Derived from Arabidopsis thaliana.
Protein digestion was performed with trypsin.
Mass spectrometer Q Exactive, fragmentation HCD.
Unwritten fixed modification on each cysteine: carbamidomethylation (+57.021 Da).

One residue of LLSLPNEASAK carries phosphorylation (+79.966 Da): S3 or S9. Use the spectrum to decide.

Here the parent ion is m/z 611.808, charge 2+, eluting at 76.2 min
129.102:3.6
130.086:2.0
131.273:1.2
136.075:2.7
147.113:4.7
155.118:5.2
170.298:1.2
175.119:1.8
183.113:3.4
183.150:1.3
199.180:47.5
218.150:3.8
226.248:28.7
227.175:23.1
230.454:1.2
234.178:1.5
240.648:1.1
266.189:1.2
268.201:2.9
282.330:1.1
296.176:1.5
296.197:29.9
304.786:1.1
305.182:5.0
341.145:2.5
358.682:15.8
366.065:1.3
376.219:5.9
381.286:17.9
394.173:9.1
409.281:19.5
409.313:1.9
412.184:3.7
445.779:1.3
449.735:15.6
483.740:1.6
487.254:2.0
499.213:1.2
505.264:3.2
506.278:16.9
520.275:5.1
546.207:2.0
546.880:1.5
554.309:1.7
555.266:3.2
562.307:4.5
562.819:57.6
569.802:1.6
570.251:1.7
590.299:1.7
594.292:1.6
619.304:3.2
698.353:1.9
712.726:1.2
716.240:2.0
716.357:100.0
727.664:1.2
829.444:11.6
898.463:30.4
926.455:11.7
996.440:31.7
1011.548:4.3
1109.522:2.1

Agreement with y7++ at 358.682, y7 at 716.357 and y8 at 829.444 is found for S3 but not for S9. The peptide is LLS(+79.97)LPNEASAK; the site is S3.

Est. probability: 99%
Annotated peaks:
| m/z | ion |
|---|---|
| 147.113 | y1 |
| 218.150 | y2 |
| 305.182 | y3 |
| 376.219 | y4 |
| 505.264 | y5 |
| 619.304 | y6 |
| 716.357 | y7 |
| 358.682 | y7++ |
| 829.444 | y8 |
| 996.440 | y9 |
| 1109.522 | y10 |
| 555.266 | y10++ |
| 227.175 | b2 |
| 394.173 | b3 |
| 129.102 | y1-H2O |
| 130.086 | y1-NH3 |
| 487.254 | y5-H2O |
| 698.353 | y7-H2O |
| 898.463 | y9-H3PO4 |
| 449.735 | y9-H3PO4++ |
| 1011.548 | y10-H3PO4 |
| 506.278 | y10-H3PO4++ |
| 296.197 | b3-H3PO4 |
| 409.281 | b4-H3PO4 |
| 199.180 | a2 |
| 562.819 | p-H3PO4++ |
| 341.145 | int. PNE |
| 412.184 | int. PNEA |
| 499.213 | int. PNEAS |
| 570.251 | int. PNEASA |